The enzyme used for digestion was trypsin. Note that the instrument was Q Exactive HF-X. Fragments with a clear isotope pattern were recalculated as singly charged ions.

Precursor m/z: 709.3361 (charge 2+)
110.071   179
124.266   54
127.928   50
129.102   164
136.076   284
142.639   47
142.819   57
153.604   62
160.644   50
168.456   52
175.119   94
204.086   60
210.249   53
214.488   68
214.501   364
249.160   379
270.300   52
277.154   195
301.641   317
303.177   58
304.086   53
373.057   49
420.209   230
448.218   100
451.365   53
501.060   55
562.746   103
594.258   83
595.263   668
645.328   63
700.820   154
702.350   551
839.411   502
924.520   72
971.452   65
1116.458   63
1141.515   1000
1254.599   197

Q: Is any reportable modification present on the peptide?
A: None.

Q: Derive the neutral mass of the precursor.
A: By the relation M = (m/z − 1.00728) × 2, M is 1416.658 Da.

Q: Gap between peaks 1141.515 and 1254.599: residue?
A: It works out to 113.084, which fits leucine or isoleucine (L/I) (residue mass 113.084).

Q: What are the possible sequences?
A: YIGNMHGNEVAGR
How sure: firm
Other possibilities: nothing close

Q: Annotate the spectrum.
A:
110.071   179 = imm(H)
124.266   54 = unassigned
127.928   50 = unassigned
129.102   164 = unassigned
136.076   284 = imm(Y)
142.639   47 = unassigned
142.819   57 = unassigned
153.604   62 = unassigned
160.644   50 = unassigned
168.456   52 = unassigned
175.119   94 = y1
204.086   60 = unassigned
210.249   53 = unassigned
214.488   68 = unassigned
214.501   364 = unassigned
249.160   379 = a2
270.300   52 = unassigned
277.154   195 = b2
301.641   317 = unassigned
303.177   58 = y3
304.086   53 = unassigned
373.057   49 = unassigned
420.209   230 = y8 2+
448.218   100 = b4
451.365   53 = unassigned
501.060   55 = unassigned
562.746   103 = y11-NH3 2+
594.258   83 = unassigned
595.263   668 = unassigned
645.328   63 = y6
700.820   154 = p-NH3 2+
702.350   551 = y7
839.411   502 = y8
924.520   72 = unassigned
971.452   65 = unassigned
1116.458   63 = unassigned
1141.515   1000 = y11
1254.599   197 = y12

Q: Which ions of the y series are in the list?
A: y1, y3, y6, y7, y8, y11 and y12.

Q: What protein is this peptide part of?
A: Carboxypeptidase Z (cpz.S, A0A1L8HKR1), residues 244 to 256.

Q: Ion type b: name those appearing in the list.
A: b2 and b4.